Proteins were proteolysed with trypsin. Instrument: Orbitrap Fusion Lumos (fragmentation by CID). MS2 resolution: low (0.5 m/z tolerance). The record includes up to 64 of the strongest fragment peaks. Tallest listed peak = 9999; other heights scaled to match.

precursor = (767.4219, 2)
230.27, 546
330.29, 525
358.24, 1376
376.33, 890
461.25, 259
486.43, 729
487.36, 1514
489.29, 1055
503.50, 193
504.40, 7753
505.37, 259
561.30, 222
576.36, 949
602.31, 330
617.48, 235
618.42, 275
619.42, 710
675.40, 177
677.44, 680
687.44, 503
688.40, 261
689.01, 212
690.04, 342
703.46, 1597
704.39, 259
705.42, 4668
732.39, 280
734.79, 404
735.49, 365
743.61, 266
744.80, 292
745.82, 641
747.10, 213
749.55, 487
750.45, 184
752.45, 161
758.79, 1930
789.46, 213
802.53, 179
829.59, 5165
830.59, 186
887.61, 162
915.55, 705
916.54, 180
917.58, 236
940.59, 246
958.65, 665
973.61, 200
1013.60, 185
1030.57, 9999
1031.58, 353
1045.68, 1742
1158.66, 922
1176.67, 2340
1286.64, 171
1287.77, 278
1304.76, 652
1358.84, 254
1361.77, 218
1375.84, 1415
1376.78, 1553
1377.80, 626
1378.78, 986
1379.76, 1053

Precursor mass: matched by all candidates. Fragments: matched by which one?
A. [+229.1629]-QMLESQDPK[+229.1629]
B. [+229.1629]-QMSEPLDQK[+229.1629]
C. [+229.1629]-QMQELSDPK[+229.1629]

B.

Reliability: secure, 99%
Assigned peaks:
  330.29 a(1)
  358.24 b(1)
  376.33 y(1)
  461.25 a(2)
  486.43 y(2)-H2O
  487.36 y(2)-NH3
  489.29 b(2)
  504.40 y(2)
  505.37 y(2) M+1
  576.36 b(3)
  602.31 y(3)-NH3
  619.42 y(3)
  677.44 a(4)
  687.44 b(4)-H2O
  705.42 b(4)
  732.39 y(4)
  758.79 prec-H2O(2+)
  802.53 b(5)
  829.59 y(5)
  830.59 y(5) M+1
  915.55 b(6)
  916.54 b(6) M+1
  940.59 y(6)-H2O
  958.65 y(6)
  1013.60 b(7)-NH3
  1030.57 b(7)
  1031.58 b(7) M+1
  1045.68 y(7)
  1158.66 b(8)
  1176.67 y(8)